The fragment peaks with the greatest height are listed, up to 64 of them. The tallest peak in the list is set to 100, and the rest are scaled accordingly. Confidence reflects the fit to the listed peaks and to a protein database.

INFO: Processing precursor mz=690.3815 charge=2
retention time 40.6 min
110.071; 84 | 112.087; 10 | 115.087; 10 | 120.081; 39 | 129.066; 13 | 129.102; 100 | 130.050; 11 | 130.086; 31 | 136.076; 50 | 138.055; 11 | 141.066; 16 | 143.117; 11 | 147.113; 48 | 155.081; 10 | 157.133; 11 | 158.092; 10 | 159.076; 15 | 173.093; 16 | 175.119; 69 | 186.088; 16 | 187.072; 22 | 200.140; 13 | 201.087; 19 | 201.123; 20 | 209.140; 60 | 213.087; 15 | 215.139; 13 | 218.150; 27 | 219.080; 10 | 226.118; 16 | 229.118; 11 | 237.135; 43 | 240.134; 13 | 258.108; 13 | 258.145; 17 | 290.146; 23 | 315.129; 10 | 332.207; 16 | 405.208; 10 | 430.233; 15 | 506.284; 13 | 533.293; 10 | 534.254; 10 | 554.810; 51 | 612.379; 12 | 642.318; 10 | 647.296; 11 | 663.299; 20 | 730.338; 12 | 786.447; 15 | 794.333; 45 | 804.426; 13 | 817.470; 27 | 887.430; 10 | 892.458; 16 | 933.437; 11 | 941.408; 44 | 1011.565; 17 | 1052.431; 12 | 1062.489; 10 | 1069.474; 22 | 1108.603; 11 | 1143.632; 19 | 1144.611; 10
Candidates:
  HVIAEGDLGIVEK - 0.75
  TGLPPQSAATLPAR - 0.10
The evidence is split between these peptides.
Measured neutral mass: 1378.748 Da
Peak identities (first sequence):
- 110.071: imm H
- 129.102: y1-H2O
- 130.086: y1-NH3
- 147.113: y1
- 209.140: a2
- 237.135: b2
- 258.108: internal AEG
- 258.145: y2-H2O
- 332.207: b3-H2O
- 892.458: b9
- 1143.632: y11

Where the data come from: In terms of species, the sample is from Oryctolagus cuniculus. Brain-derived extracellular vesicles were isolated from young rabbits with tuberculous meningitis (Mycobacterium tuberculosis infection) and from age-matched uninfected controls. Label-free proteomics compared the EV protein content between infected and uninfected animals, with 5 animals per group. Recorded for this sample: material: brain-derived extracellular vesicles. Proteolysis: trypsin. Analysis was carried out on Orbitrap Exploris 240.